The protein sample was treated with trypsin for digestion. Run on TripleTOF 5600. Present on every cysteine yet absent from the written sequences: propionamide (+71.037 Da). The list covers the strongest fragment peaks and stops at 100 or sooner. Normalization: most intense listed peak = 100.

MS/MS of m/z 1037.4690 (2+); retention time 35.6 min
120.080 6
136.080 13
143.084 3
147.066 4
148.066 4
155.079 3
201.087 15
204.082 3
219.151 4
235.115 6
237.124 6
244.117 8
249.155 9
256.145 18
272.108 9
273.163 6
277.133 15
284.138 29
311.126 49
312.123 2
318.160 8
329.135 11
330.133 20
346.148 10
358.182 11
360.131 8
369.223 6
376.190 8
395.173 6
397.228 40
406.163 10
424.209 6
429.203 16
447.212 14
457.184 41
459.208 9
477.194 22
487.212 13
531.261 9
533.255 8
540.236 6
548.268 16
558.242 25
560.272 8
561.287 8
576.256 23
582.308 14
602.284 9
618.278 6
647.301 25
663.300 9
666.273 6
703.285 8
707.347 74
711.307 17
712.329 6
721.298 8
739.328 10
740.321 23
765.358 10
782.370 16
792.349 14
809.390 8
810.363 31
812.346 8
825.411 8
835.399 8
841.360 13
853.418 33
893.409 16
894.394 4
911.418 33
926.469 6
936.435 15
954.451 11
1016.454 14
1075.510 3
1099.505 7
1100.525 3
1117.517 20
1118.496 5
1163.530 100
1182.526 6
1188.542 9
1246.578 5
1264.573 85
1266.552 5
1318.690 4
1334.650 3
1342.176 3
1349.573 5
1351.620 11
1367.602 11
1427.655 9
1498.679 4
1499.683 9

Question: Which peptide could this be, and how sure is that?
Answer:
* AEEFVAYTPCGQPWLYE (0.99)

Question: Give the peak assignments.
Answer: {"y2": 311.13, "y3": 424.21, "y5": 707.35, "y6": 835.40, "y9": 1163.53, "y10": 1264.57, "y11": 1427.66, "y12": 1498.68, "b2": 201.09, "b3": 330.13, "b4": 477.19, "b5": 576.26, "b6": 647.30, "b7": 810.36, "b8": 911.42, "b10": 1182.53, "b12": 1367.60, "y10-H2O": 1246.58, "b3-H2O": 312.12, "b7-H2O": 792.35, "b8-H2O": 893.41, "b12-H2O": 1349.57, "a7": 782.37, "int. PW-CO": 256.15, "int. PC": 272.11, "int. PW": 284.14, "int. EFV": 376.19, "int. PWL": 397.23, "int. EEF": 406.16, "int. PCGQPW": 740.32, "imm F": 120.08}